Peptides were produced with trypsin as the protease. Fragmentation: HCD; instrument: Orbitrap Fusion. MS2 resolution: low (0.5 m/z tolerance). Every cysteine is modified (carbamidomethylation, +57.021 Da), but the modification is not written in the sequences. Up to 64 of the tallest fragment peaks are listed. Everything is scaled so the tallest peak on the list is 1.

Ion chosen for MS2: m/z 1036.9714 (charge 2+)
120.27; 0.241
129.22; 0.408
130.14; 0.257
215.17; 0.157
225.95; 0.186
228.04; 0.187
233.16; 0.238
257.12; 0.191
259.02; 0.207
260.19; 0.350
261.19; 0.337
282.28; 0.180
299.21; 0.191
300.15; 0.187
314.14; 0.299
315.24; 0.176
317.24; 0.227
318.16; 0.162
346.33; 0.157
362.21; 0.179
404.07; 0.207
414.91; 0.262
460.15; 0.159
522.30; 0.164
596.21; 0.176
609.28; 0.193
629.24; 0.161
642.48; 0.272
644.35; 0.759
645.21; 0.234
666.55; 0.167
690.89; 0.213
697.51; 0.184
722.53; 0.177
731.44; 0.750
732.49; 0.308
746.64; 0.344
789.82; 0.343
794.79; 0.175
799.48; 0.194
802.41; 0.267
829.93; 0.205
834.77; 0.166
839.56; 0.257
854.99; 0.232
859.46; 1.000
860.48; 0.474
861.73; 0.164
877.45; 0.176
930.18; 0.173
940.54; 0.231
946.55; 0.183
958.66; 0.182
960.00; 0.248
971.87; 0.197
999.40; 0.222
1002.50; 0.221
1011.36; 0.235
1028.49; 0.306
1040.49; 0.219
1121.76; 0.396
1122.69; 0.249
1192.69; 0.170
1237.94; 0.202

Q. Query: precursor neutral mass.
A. 2071.928 Da, calculated as (m/z − 1.00728) × 2.

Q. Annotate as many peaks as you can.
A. y9 at 859.46; y6 at 644.35; y7 at 731.44; y9 isotope at 860.48; y11 at 1121.76; y7 isotope at 732.49; y8 at 802.41; y11 isotope at 1122.69; immonium F at 120.27; a2 at 233.16; y6 isotope at 645.21; y10-18 at 940.54; y3 at 317.24; y3-18 at 299.21; y10 at 958.66; b3 at 362.21; y12 at 1192.69

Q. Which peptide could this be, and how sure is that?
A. LFTDWSMAYVGASPDDAAR (firm, 99%)

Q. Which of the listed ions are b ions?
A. b3.

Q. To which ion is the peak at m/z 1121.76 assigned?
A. The ion at m/z 1121.76 is y11, corresponding to the last 11 residues (YVGASPDDAAR), charge 1+.

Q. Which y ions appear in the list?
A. y3, y6, y7, y8, y9, y10, y11 and y12.

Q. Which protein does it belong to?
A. BLUF domain-containing protein (KEC54_22665, A0AAX3WCS0), residues 94 to 112 (shared; other genes: 1).